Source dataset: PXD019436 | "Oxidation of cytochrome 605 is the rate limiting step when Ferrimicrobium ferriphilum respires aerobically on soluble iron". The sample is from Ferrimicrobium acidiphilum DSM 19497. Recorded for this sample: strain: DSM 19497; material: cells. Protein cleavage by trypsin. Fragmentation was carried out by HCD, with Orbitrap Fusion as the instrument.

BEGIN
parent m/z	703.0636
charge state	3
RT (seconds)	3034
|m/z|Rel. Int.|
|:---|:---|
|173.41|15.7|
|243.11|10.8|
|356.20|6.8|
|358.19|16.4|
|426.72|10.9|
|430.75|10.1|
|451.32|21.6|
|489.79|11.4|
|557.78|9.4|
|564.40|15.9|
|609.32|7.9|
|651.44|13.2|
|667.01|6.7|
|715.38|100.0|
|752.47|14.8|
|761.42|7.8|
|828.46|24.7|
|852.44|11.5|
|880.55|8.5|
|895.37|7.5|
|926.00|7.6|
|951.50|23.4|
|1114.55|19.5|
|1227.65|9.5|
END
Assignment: STPELVLAINQLLPQLSDR - low
Measured neutral mass: 2106.169 Da
Fragment assignments:
mz,ion
715.38,y6
828.46,y7
358.19,y6++
609.32,b6-H2O